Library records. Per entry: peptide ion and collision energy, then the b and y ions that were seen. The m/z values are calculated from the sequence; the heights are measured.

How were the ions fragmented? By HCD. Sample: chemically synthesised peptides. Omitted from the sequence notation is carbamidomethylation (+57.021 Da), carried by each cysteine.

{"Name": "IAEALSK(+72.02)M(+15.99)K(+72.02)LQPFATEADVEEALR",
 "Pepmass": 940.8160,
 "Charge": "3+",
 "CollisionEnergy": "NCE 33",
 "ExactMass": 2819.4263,
 "masses": [175.119,185.128,288.203,314.171,359.240,385.208,488.283,498.292,566.800,617.325,716.394,724.357,785.440,809.431,831.421,902.458,932.476,1031.500,1102.561,1132.548,1203.585,1245.676,1323.665,1350.654,1373.734,1447.706,1575.765],
 "heights": [24,19,7,19,11,20,12,9,7,12,33,16,12,4,25,49,15,32,6,58,52,20,3,13,7,100,8],
 "assignment": ["y1","b2","y2","b3","y3","b4","y4","b5","b9++","y5","y6","y13++","b7","b13++","y7","y8","b8","y9","b19++","y10","y11","b10","b23++","y12","b11","y13","y14"]}

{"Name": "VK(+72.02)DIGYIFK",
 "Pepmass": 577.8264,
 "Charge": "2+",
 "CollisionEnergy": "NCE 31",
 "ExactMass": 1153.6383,
 "masses": [147.113,294.181,300.192,314.179,407.265,415.219,428.234,528.292,528.303,570.329,585.324,627.350,740.434,748.388,855.461,861.472,1008.540,1055.577],
 "heights": [32,67,38,1,21,34,1,27,27,10,2,38,39,9,100,2,1,36],
 "assignment": ["y1","y2","b2","y5++","y3","b3","y7++","y8++","b4","y4","b5","y5","y6","b6","y7","b7","b8","y8"]}

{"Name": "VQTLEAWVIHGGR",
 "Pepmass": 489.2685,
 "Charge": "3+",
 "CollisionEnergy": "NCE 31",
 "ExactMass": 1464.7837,
 "masses": [175.119,213.614,228.134,232.140,270.156,289.162,319.690,329.182,412.730,426.221,448.248,512.770,539.305,569.312,617.833,619.836,638.373,642.346,683.865,824.453,828.425,895.490,927.493,1024.532,1137.616,1238.664],
 "heights": [13,26,97,6,19,62,19,15,27,91,42,48,100,28,1,32,88,1,1,64,1,46,1,58,7,1],
 "assignment": ["y1","y4++","b2","y2","y5++","y3","y6++","b3","y7++","y4","y8++","y9++","y5","y10++","b11++","y11++","y6","b6","y12++","y7","b7","y8","b8","y9","y10","y11"]}

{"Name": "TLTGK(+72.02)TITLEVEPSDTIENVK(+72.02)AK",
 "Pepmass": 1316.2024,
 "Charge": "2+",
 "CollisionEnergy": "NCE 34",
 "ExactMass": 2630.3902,
 "masses": [147.113,215.139,218.150,316.187,373.208,418.266,517.334,573.324,631.377,674.372,760.420,787.456,873.504,888.504,974.552,1089.579,1176.611,1273.663,1402.706,1501.774,1630.817,1743.901,1844.949],
 "heights": [8,27,12,19,7,53,18,18,44,20,45,13,8,6,32,7,6,100,26,21,23,11,12],
 "assignment": ["y1","b2","y2","b3","b4","y3","y4","b5","y5","b6","y6","b7","y7","b8","y8","y9","y10","y11","y12","y13","y14","y15","y16"]}

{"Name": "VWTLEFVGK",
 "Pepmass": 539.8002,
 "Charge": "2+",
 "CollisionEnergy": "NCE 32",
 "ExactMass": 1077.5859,
 "masses": [147.113,204.134,286.155,303.203,346.703,387.203,397.226,450.271,490.266,500.287,579.314,629.329,692.398,776.398,793.445,875.466,979.525],
 "heights": [29,30,51,23,3,8,2,19,9,1,30,7,21,2,100,1,22],
 "assignment": ["y1","y2","b2","y3","y6++","b3","y7++","y4","y8++","b4","y5","b5","y6","b6","y7","b7","y8"]}

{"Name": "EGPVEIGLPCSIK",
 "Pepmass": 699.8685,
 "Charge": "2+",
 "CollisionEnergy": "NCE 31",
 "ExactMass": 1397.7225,
 "masses": [147.113,187.071,260.197,284.124,347.229,383.193,507.260,512.235,604.312,606.836,625.319,717.396,774.418,795.425,887.502,1016.544,1052.508,1115.613,1139.540,1212.666,1252.624,1269.687],
 "heights": [7,3,1,9,3,10,2,8,61,5,2,4,100,2,40,28,1,7,9,1,2,1],
 "assignment": ["y1","b2","y2","b3","y3","b4","y4","b5","y5","y11++","b6","y6","y7","b8","y8","y9","b10","y10","b11","y11","b12","y12"]}

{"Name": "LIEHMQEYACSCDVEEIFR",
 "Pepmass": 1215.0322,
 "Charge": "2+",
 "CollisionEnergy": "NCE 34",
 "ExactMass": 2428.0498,
 "masses": [175.119,227.175,322.187,435.271,493.277,564.314,624.317,752.376,792.425,881.419,1037.427,1044.482,1154.515,1314.545,1385.582,1548.646,1677.688,1805.747,1936.787],
 "heights": [88,20,21,35,53,25,34,43,70,29,35,29,39,55,73,100,57,50,49],
 "assignment": ["y1","b2","y2","y3","b4","y4","b5","b6","y6","b7","y16++","b8","y9","y10","y11","y12","y13","y14","y15"]}